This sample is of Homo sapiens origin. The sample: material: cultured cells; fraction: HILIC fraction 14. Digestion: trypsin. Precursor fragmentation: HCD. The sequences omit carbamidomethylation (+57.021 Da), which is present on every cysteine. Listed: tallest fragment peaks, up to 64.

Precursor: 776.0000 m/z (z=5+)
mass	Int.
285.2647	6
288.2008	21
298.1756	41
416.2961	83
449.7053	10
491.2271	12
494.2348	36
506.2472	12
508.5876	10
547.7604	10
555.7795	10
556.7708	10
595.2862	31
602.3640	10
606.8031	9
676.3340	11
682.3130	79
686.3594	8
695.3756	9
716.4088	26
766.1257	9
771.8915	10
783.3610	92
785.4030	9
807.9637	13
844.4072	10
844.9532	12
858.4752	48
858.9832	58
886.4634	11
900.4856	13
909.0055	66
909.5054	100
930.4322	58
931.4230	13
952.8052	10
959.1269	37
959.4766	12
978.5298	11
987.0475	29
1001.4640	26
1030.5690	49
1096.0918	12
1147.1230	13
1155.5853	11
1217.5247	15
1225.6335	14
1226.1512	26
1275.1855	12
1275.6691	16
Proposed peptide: LTTPTYGDLN(deam)HLVSATMSGVTTSLRFPGQLNADLRK
Conf.: 65%
Other contenders: LTTPTYGDLNHLVSATMSGVTTSLRFPGQLNADLRK isolated at M+1 (20%)
Source protein: Tubulin beta-6 chain (TUBB6, Q9BUF5) | Position in protein: 217-252 | Protein's organism: Homo sapiens | Neutral mass: 3874.964 Da
Explained peaks (first sequence):
298.1756 → b3-H2O
416.2961 → y3
602.3640 → y5
716.4088 → y6
807.9637 → y14++
858.4752 → y15++
858.9832 → y15++ isotope
900.4856 → y16-NH3++
909.0055 → y16++
909.5054 → y16++ isotope
978.5298 → y18-NH3++
987.0475 → y18++
1030.5690 → y19++
1096.0918 → y20++
1225.6335 → y23++
1275.1855 → y24++